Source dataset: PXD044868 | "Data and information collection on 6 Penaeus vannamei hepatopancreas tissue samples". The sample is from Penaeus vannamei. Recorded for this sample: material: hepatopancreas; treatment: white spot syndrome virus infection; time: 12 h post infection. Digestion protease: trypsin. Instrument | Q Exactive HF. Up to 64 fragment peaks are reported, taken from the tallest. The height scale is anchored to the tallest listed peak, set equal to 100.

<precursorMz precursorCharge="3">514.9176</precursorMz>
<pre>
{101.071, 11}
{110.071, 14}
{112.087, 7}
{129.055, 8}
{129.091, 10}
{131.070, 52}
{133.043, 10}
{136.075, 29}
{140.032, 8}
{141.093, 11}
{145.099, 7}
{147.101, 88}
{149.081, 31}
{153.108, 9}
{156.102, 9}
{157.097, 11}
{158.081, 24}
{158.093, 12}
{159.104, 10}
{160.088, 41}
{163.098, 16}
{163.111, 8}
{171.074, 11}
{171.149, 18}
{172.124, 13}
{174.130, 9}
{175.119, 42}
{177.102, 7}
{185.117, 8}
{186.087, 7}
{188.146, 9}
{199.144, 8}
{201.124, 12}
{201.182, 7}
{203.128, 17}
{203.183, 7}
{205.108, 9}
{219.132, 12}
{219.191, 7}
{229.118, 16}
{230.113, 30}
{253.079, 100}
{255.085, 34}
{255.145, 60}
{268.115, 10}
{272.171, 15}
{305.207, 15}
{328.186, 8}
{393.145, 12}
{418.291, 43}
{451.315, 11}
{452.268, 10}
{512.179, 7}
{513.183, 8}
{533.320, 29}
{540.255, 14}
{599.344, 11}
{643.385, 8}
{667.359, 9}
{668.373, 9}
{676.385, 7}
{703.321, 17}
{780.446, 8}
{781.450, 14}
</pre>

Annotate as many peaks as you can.
175.12 [y1]; 540.26 [y4]; 703.32 [y5]; 418.29 [b1]; 533.32 [b2]; 158.09 [y1-NH3]; 112.09 [immonium R-NH3]; 133.04 [immonium C(cam)]; 136.08 [immonium Y]

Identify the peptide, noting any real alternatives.
[+304.2054]-LDFC[+57.0215]YAMYR [0.98]

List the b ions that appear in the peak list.
b1 and b2.